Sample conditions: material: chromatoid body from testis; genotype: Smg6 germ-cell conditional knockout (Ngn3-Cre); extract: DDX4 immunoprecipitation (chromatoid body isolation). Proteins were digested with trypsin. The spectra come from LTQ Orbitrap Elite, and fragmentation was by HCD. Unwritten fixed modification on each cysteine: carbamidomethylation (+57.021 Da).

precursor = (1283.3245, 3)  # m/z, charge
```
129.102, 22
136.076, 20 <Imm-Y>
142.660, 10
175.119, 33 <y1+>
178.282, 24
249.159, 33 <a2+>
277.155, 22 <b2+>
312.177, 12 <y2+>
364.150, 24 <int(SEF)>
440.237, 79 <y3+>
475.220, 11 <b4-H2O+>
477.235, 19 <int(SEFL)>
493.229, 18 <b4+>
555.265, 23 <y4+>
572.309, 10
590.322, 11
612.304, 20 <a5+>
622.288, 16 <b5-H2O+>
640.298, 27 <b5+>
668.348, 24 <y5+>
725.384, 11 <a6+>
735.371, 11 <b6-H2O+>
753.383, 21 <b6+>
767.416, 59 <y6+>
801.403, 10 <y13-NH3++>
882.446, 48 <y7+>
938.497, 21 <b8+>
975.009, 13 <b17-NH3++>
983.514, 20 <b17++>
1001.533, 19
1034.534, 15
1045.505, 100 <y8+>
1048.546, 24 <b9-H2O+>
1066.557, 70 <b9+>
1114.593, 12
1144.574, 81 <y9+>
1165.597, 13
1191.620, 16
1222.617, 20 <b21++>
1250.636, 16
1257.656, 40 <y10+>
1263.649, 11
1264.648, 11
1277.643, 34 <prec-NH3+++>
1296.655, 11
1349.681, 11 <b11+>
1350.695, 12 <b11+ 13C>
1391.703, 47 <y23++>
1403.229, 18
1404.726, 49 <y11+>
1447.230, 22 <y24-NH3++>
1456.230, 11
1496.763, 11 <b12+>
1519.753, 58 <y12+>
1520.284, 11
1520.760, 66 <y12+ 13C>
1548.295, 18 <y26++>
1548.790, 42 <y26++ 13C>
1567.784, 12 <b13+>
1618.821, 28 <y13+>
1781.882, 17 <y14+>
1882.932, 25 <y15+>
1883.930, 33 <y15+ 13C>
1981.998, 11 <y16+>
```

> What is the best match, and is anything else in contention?
LYSEFLGKQPWFAGNKVTYVDFLVYDVLDQHR, secure, 99%

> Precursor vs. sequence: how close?
By calculation the m/z is 1283.3209, which means an error of +2.8 ppm.